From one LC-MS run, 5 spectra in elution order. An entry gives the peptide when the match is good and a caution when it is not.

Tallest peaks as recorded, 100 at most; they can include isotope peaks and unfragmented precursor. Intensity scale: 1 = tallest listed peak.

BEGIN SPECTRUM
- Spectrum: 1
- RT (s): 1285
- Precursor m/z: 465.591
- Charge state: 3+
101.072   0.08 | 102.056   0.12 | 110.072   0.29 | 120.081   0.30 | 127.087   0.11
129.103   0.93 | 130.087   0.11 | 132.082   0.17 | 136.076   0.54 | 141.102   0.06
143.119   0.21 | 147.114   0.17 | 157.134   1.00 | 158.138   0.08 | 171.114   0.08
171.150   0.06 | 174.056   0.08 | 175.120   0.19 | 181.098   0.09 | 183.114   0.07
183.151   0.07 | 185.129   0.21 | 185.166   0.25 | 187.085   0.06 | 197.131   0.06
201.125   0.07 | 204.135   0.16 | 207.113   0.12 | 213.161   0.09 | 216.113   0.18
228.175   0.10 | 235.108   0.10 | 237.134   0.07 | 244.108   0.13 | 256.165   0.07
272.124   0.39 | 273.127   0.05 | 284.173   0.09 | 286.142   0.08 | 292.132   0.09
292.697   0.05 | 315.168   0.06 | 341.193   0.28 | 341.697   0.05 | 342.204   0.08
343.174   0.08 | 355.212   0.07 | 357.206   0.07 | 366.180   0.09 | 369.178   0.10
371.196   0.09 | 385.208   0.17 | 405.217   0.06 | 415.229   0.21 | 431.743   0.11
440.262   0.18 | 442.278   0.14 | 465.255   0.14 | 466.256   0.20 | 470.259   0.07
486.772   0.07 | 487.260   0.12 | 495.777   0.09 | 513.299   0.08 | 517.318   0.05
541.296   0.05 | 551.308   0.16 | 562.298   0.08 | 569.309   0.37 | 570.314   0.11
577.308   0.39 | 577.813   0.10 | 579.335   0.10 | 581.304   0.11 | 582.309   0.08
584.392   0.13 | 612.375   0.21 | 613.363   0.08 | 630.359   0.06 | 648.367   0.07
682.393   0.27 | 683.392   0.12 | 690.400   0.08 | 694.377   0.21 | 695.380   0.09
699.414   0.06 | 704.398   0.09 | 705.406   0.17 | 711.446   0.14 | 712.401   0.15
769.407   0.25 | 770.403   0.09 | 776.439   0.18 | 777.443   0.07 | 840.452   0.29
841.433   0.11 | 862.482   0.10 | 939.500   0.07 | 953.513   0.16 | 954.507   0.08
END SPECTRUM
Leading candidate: AIGDVVAGPM(ox)LAHK (80%); AIGDVVAGP(ox)MLAHK (20%)
These differ only in where the modification sits.
Protein match: Dihydrolipoyl dehydrogenase, mitochondrial (DLD, P09622)
Ion assignments for the leading candidate: H immonium at 110.07 | y1-H2O at 129.10 | y1-NH3 at 130.09 | y1 at 147.11 | a2 at 157.13 | a2 13C at 158.14 | b2 at 185.13 | int(GDV) at 272.12 | int(GDV) 13C at 273.13 | y2 at 284.17 | int(IGD) at 286.14 | y3 at 355.21 | int(GDVV) at 371.20 | y7++ at 385.21 | y9++ at 470.26 | y11++ at 577.31 | y11++ 13C at 577.81 | y7-CH4SO at 705.41 | y7 at 769.41 | y8 at 840.45

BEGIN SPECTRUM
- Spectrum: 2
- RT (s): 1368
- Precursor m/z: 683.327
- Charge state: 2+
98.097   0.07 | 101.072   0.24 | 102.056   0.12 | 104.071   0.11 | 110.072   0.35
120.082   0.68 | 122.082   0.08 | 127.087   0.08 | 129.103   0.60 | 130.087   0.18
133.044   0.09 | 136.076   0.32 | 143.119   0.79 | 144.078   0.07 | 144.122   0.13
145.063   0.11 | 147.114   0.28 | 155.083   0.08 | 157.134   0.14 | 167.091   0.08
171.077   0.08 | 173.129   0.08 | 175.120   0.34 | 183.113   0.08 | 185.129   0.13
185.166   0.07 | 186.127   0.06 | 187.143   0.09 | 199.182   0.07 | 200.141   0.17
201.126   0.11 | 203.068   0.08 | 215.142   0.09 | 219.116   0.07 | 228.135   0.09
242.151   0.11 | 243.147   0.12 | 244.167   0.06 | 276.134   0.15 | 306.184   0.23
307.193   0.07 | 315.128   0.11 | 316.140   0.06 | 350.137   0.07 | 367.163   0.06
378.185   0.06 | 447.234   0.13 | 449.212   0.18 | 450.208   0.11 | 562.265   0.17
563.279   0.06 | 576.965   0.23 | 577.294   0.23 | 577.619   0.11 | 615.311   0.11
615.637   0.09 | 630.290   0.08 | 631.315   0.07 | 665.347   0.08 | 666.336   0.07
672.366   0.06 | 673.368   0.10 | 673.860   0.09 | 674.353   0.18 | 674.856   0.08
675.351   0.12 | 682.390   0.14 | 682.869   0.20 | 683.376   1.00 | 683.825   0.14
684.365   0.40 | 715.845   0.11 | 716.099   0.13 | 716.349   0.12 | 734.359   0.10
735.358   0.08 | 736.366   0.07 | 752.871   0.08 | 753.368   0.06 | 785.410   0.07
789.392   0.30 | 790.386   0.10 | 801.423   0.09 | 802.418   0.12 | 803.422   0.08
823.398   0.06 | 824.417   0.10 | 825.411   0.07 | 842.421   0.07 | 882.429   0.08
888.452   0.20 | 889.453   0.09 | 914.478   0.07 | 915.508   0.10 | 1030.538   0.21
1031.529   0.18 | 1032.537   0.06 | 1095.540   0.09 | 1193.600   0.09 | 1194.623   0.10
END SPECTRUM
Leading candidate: SDFQVNLN(deam)NASR (55%); SDFQVN(deam)LNNASR (15%)
These differ only in where the modification sits.
Ion assignments for the leading candidate: Q immonium at 101.07 | F immonium at 120.08 | y1 at 175.12 | b2 at 203.07 | b3 at 350.14 | y4 at 447.23 | y5 at 562.27 | y7 at 789.39 | y8 at 888.45 | y8 13C at 889.45

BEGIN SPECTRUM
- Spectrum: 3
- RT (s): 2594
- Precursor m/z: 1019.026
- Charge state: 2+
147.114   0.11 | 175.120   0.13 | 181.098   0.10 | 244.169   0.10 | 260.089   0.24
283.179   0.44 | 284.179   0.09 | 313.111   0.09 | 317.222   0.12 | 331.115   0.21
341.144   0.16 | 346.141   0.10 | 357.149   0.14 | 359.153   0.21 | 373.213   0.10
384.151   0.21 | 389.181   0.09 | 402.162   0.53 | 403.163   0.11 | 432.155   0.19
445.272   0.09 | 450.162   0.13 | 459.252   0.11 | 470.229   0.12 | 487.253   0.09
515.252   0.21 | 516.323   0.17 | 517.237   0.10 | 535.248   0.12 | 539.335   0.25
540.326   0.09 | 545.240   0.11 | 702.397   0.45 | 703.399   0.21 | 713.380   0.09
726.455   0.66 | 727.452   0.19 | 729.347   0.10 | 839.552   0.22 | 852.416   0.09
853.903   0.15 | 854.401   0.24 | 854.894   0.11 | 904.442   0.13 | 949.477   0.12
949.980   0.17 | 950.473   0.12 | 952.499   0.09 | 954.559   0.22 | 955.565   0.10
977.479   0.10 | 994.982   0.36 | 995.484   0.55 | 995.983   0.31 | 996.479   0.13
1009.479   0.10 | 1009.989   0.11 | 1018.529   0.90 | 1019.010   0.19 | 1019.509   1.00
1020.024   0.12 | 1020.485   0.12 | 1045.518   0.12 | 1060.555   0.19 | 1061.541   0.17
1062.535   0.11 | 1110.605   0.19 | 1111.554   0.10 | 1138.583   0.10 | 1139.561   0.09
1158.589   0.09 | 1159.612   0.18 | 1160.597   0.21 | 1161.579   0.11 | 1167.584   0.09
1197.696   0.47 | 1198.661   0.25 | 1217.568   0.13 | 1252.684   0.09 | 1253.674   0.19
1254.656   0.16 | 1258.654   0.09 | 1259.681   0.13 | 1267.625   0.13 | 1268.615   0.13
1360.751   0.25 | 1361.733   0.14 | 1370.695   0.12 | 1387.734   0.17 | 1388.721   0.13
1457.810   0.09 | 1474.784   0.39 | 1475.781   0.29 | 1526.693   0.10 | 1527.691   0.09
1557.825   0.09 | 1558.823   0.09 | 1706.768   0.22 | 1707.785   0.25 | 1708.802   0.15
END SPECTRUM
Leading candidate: STC(cam)TINYSK(fo)DLPLAQGIK (90%)
Intensity explained: 21%
Protein match: Alpha-aminoadipic semialdehyde dehydrogenase (ALDH7A1, P49419)
Ion assignments: y1 at 147.11 | y3 at 317.22 | b4-H2O at 432.16 | y4 at 445.27 | b4 at 450.16 | y5 at 516.32 | b5-H2O at 545.24 | y7 at 726.46 | y7 13C at 727.45 | y8 at 839.55 | b15-NH3++ at 852.42 | y9 at 954.56 | y9 13C at 955.57 | y11 at 1197.70 | y12 at 1360.75 | y13 at 1474.78 | y13 13C at 1475.78

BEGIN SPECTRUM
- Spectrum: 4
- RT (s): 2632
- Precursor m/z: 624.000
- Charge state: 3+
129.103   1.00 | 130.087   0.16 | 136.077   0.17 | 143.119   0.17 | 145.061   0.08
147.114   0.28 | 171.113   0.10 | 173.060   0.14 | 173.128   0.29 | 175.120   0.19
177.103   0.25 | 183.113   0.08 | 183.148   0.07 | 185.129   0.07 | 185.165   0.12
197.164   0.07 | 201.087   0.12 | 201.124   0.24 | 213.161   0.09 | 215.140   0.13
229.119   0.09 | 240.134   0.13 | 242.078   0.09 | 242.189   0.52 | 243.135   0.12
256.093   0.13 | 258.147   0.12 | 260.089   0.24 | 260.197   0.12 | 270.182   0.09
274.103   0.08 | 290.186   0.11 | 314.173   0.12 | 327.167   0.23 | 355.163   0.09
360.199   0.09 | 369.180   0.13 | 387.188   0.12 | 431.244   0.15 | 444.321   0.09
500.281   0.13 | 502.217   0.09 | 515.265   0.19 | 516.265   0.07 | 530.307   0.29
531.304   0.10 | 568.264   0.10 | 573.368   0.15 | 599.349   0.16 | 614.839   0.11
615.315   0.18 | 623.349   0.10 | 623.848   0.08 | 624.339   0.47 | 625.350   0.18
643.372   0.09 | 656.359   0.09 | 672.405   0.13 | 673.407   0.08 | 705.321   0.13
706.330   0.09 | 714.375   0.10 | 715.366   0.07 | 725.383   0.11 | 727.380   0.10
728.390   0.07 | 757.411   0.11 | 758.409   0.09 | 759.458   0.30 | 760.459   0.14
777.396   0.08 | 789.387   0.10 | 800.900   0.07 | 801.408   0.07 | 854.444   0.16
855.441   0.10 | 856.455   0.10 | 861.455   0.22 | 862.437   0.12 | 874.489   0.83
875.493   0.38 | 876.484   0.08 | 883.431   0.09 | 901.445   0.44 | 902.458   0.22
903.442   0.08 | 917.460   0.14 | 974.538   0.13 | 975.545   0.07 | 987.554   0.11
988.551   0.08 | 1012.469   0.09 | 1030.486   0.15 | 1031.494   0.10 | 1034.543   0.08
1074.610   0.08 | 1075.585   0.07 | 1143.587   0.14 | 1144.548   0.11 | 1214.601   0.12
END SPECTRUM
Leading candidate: (cam)-VLGSLEALEPVHYEEK (55%); VLGSLE(cam)ALEPVHYEEK (10%)
These differ only in where the modification sits.
Ion assignments for the leading candidate: a1 at 129.10 | y1-NH3 at 130.09 | Y immonium at 136.08 | y1 at 147.11 | a2 at 242.19 | y2-H2O at 258.15 | b2 at 270.18 | int(LEA) at 314.17 | y3-H2O at 387.19 | y13+++ at 515.27 | y4 at 568.26 | b6 at 656.36 | y5 at 705.32 | y5 13C at 706.33 | y14++ at 800.90 | y14++ 13C at 801.41 | b15++ at 862.44 | y7-H2O at 883.43 | y7 at 901.45 | y8-H2O at 1012.47 | y8 at 1030.49 | y8 13C at 1031.49 | y9 at 1143.59 | y10 at 1214.60

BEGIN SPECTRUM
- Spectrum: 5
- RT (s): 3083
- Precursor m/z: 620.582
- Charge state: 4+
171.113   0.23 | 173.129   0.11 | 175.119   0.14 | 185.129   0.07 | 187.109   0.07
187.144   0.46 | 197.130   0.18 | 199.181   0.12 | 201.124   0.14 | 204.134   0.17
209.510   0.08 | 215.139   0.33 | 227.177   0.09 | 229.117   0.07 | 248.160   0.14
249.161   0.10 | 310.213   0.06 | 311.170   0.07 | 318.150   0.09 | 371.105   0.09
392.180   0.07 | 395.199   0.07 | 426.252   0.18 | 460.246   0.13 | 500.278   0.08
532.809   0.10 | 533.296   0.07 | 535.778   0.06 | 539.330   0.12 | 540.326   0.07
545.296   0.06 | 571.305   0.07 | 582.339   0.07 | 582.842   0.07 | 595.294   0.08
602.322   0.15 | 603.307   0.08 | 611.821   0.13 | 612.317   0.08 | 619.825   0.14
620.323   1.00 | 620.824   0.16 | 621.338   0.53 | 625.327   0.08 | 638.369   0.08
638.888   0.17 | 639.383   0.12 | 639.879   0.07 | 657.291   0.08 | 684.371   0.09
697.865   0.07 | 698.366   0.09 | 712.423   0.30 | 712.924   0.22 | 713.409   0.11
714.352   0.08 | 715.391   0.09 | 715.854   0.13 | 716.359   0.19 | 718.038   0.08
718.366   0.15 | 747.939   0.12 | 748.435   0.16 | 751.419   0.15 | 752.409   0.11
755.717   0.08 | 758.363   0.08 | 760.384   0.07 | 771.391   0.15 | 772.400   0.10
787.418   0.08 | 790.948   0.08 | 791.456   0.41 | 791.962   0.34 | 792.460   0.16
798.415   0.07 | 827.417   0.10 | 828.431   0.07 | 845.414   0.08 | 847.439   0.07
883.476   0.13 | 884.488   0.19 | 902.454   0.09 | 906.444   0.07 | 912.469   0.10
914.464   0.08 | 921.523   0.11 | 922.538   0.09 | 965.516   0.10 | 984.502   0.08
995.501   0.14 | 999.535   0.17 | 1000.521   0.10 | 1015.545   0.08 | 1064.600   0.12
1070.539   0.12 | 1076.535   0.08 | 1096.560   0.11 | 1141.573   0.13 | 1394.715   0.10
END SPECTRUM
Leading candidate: unassigned

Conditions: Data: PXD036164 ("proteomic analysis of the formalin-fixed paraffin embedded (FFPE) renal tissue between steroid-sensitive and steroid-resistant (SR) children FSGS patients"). Organism of origin: Homo sapiens. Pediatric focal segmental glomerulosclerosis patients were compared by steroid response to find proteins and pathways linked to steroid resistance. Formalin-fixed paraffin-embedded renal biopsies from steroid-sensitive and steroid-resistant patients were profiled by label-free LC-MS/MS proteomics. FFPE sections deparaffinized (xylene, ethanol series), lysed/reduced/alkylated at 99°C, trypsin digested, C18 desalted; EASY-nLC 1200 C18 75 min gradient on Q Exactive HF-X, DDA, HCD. Recorded for this sample: material: kidney biopsy, formalin-fixed paraffin-embedded; clinical group: focal segmental glomerulosclerosis (children). Proteins were subjected to digestion with trypsin. Fragmentation by HCD.